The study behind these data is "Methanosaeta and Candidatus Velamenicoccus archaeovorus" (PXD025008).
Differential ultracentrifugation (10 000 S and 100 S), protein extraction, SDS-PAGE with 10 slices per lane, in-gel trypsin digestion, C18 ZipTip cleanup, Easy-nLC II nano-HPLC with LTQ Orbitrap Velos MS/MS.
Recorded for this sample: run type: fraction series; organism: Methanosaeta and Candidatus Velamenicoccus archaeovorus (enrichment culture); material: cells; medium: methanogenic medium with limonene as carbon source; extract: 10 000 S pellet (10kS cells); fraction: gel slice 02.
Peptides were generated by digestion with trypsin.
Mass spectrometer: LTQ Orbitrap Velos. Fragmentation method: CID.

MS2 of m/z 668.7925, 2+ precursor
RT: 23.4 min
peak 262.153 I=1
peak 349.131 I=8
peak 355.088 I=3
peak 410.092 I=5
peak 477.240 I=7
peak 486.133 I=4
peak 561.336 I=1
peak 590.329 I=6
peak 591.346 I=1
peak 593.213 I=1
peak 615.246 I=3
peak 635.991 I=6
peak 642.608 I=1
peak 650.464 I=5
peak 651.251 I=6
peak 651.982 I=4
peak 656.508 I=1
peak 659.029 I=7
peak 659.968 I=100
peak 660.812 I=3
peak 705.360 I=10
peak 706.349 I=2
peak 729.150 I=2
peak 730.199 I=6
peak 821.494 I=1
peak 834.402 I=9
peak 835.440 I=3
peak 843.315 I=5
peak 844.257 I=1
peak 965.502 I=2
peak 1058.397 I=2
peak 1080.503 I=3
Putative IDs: {"QQDMEDLQSSR": "near certain, 99%"}
Mods: none
Formula: C51H85N17O23S
Monoisotopic mass: 1335.5725 Da
Precursor error: -1.5 ppm
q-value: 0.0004
Identified fragments: 262.153 (y2); 477.240 (y4); 590.329 (y5); 705.360 (y6); 834.402 (y7); 843.315 (b7-NH3)